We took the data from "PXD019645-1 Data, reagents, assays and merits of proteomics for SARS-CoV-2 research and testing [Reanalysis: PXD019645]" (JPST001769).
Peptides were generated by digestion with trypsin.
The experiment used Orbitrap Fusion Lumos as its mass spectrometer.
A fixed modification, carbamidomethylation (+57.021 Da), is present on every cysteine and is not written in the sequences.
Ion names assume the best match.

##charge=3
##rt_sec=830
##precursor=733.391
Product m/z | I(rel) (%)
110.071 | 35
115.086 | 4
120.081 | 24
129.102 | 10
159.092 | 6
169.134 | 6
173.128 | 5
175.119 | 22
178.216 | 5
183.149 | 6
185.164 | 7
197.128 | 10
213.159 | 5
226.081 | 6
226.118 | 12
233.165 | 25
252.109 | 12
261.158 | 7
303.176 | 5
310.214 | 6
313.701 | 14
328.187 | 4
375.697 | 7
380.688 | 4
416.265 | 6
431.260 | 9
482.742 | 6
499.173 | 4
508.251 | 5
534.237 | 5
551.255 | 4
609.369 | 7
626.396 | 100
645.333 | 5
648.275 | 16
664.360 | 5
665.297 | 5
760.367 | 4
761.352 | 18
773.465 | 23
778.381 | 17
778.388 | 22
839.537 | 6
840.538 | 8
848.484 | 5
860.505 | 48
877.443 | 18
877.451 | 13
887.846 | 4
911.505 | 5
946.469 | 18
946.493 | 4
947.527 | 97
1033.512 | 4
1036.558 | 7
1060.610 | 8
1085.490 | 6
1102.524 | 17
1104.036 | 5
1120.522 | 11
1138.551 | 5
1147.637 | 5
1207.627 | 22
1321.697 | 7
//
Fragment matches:
175.12  y1 +R
303.18  y2 +Q
416.27  y3 +L
626.40  y5 +PI
313.70  y5++
773.47  y6 +F
860.51  y7 +S
947.53  y8 +S
1060.61  y9 +L
1147.64  y10 +S
1321.70  y12 +SS
551.26  b5
665.30  b6 +N
778.38  b7 +L
877.45  b8 +V
482.74  b9++ +S
1138.55  b11 +SS
609.37  y5-NH3
648.28  b6-NH3
760.37  b7-H2O
761.35  b7-NH3
380.69  b7-H2O++
946.47  b9-H2O
1033.51  b10-H2O
1120.52  b11-H2O
185.16  internal-LV-CO
213.16  internal-LV
110.07  Imm-H
120.08  Imm-F
First choice: QGDHINLVSSSLSSFPILQR (confident)
Modified residues: none; Monoisotopic mass: 2197.1491 Da; Explained intensity: 65%; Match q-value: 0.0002